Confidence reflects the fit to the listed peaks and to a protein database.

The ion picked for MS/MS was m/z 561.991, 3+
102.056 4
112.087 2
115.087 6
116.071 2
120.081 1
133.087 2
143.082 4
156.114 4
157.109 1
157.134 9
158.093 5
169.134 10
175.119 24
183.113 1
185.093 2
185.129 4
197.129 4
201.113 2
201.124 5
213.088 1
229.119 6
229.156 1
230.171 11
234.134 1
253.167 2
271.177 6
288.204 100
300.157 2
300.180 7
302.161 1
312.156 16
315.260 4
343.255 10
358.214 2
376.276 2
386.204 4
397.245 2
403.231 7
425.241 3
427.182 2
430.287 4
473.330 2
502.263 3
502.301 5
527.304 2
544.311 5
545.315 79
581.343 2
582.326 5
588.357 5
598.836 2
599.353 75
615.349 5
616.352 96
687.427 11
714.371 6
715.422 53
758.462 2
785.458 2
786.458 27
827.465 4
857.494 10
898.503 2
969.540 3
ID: (tmt)-ISDAVAALDPVDLR (prob. 99%)
Modifications: a TMT 6/10/11-plex tag on the N-terminus
Explained intensity: 92%
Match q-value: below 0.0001
Protein: Myomesin 2 (Myom2, Q14BI5)
Location: 471-484
Species: Mus musculus
Peak annotations: 112.087 (immonium R-NH3); 115.087 (internal-AA-CO); 143.082 (internal-AA); 157.109 (y1-H2O); 157.134 (internal-AL-CO); 158.093 (y1-NH3); 169.134 (internal-PV-CO); 175.119 (y1); 185.093 (internal-DP-CO); 185.129 (internal-AL); 197.129 (internal-PV); 201.124 (internal-LD-CO); 213.088 (internal-DP); 229.119 (internal-LD); 230.171 (intact tag); 271.177 (y2-NH3); 288.204 (y2); 300.157 (internal-ALD); 300.180 (y5^2); 312.156 (internal-DPV); 315.260 (a1); 343.255 (b1); 386.204 (y3-NH3); 403.231 (y3); 425.241 (internal-LDPV); 427.182 (internal-DPVD); 430.287 (b2); 502.301 (y4); 527.304 (b3-H2O); 545.315 (b3); 581.343 (y5-H2O); 582.326 (y5-NH3); 588.357 (a4); 599.353 (y5); 616.352 (b4); 687.427 (a5); 715.422 (b5); 758.462 (a6); 786.458 (b6); 827.465 (y7); 857.494 (b7); 898.503 (y8); 969.540 (y9)

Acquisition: Source species: Mus musculus. Enzyme: trypsin. The peptides were measured on Q Exactive HF.